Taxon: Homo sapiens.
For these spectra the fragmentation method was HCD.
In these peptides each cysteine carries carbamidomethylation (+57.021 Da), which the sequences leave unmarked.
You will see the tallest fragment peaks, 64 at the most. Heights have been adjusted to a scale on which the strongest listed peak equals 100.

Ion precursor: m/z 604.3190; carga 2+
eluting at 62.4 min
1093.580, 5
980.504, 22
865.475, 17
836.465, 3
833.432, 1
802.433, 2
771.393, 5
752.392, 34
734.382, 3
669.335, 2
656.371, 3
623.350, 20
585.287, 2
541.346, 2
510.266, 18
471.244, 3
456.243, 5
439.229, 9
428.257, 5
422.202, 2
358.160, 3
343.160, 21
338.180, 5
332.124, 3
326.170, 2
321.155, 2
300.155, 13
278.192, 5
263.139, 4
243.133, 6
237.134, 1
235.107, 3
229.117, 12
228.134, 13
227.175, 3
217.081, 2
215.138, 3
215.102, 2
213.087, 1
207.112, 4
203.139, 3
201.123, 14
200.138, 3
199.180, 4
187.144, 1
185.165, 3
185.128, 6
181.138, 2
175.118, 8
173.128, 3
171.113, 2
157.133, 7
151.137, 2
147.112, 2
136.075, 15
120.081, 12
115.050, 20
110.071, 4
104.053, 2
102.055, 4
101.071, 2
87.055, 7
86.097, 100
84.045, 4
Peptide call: [+43.0058]-ALDLEIATYR
Certainty: tentative, 50%
Next best: [+43.0058]-ALDIEIATYR, tentative, 50%
The sequence fits with Ile and with Leu.
Neutral mass: 1206.623 Da
Marked peaks, taking the likeliest candidate:
1093.580, 5 = y9
980.504, 22 = y8
865.475, 17 = y7
836.465, 3 = ?
833.432, 1 = ?
802.433, 2 = ?
771.393, 5 = ?
752.392, 34 = y6
734.382, 3 = y6-H2O
669.335, 2 = ?
656.371, 3 = ?
623.350, 20 = y5
585.287, 2 = b5
541.346, 2 = ?
510.266, 18 = y4
471.244, 3 = int LDLE
456.243, 5 = b4
439.229, 9 = y3
428.257, 5 = ?
422.202, 2 = y3-NH3
358.160, 3 = int DLE
343.160, 21 = b3
338.180, 5 = y2
332.124, 3 = ?
326.170, 2 = ?
321.155, 2 = y2-NH3
300.155, 13 = ?
278.192, 5 = ?
263.139, 4 = ?
243.133, 6 = int LE
237.134, 1 = ?
235.107, 3 = ?
229.117, 12 = int LD
228.134, 13 = b2
227.175, 3 = ?
217.081, 2 = ?
215.138, 3 = int LE-CO
215.102, 2 = ?
213.087, 1 = ?
207.112, 4 = ?
203.139, 3 = ?
201.123, 14 = int LD-CO
200.138, 3 = a2
199.180, 4 = ?
187.144, 1 = ?
185.165, 3 = ?
185.128, 6 = int IA
181.138, 2 = ?
175.118, 8 = y1
173.128, 3 = ?
171.113, 2 = ?
157.133, 7 = int IA-CO
151.137, 2 = ?
147.112, 2 = ?
136.075, 15 = Y immonium
120.081, 12 = ?
115.050, 20 = b1
110.071, 4 = ?
104.053, 2 = ?
102.055, 4 = E immonium
101.071, 2 = ?
87.055, 7 = a1
86.097, 100 = L/I immonium
84.045, 4 = E-H2O immonium